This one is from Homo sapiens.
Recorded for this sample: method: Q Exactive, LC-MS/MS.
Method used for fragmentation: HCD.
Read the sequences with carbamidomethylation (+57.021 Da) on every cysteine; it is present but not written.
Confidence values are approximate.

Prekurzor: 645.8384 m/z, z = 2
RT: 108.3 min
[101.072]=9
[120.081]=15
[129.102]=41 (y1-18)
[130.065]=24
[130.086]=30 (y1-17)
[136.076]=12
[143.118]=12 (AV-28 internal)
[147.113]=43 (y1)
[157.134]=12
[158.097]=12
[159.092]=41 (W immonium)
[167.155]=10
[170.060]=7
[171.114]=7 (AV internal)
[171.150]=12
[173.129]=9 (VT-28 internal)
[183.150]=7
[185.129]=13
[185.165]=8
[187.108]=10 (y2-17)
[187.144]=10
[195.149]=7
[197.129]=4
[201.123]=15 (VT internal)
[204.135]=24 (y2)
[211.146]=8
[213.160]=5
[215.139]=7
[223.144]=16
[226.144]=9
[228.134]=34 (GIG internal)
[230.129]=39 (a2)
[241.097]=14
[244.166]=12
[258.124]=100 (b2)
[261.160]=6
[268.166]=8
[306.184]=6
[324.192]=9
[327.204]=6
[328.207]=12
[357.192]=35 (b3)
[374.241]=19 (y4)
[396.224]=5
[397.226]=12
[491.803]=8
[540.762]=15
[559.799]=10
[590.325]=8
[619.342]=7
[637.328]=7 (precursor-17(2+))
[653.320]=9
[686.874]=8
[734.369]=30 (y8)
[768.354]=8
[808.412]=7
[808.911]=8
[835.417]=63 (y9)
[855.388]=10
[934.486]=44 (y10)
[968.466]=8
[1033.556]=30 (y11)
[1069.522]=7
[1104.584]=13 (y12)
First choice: WAVVTGSTDGIGK
Confidence: confident
Modified residues: none | Precursor error: +0.5 ppm | Source protein: Very-long-chain 3-oxoacyl-CoA reductase (HSD17B12, Q53GQ0) | Taxon: Homo sapiens | Neutral mass: 1289.662 Da | Order taken from the database: G6-D9, G10-I11